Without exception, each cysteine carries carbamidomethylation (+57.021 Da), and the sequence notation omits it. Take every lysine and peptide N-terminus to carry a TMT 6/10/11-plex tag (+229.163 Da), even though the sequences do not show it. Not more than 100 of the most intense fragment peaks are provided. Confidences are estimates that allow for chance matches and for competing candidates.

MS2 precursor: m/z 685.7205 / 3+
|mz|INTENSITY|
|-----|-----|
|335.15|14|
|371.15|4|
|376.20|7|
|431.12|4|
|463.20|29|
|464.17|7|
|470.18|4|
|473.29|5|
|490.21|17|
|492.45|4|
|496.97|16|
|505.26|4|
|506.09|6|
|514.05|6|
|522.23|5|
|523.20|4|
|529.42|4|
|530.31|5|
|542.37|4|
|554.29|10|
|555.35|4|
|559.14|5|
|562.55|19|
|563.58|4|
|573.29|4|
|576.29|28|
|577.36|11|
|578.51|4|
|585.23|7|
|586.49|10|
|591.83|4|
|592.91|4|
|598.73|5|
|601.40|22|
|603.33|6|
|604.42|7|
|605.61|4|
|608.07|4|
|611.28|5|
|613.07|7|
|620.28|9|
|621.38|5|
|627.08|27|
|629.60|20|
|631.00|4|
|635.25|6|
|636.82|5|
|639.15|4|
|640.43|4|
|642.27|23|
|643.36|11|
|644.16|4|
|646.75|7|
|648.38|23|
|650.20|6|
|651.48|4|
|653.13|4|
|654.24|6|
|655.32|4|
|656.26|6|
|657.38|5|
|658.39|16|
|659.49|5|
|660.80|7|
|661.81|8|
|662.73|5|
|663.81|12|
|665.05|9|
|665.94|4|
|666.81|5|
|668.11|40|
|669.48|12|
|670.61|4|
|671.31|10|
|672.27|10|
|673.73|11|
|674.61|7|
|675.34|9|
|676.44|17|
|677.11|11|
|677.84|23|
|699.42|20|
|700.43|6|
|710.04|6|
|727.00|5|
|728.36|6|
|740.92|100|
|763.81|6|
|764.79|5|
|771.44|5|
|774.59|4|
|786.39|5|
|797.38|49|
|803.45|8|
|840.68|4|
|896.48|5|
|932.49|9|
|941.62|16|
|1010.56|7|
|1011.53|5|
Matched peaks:
335.15 → y2 +CR
463.20 → y3 +Q
576.29 → y4 +I
675.34 → y5 +V
803.45 → y6 +Q
932.49 → y7 +E
473.29 → b2 +QD
586.49 → b3 +I
699.42 → b4 +L
1010.56 → b7 +PTI
562.55 → b8(2+) +L
627.08 → b9(2+) +E
740.92 → b11(2+) +QV
797.38 → b12(2+) +I
658.39 → y5-17
496.97 → b7-18(2+)
464.17 → y3 M+1
577.36 → y4 M+1
659.49 → y5-17 M+1
700.43 → b4 M+1
1011.53 → b7 M+1
Candidates, best first: {"QDILPTILEQVIQCR": 0.99}
Mods: only the fixed ones | Chemical formula: C87[13C]4H156N23[15N]O27S | Monoisotopic mass: 2054.1397 Da | Precursor mass error: -0.0 ppm | Share of listed intensity explained: 40% | From protein: Vacuolar protein sorting-associated protein 35 (VPS35, P34110) | Position in protein: 221-235

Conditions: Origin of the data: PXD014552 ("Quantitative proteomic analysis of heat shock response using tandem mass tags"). This one is from Saccharomyces cerevisiae. Reduction (TCEP), alkylation (iodoacetamide), chloroform-methanol cleanup, trypsin digestion, Sep-Pak desalting, TMT 2-plex labelling, basic-pH C18 fractionation into super-fractions, nano-LC C18 on Orbitrap Fusion/Lumos with CID MS2 ion trap and SPS-HCD MS3 (multinotch). Sample details: run type: fraction series; method: TMT 2-plex, multinotch SPS-MS3, Orbitrap Fusion; fraction: super-fraction 3. Low-resolution MS/MS; allow 0.5 m/z on fragment masses.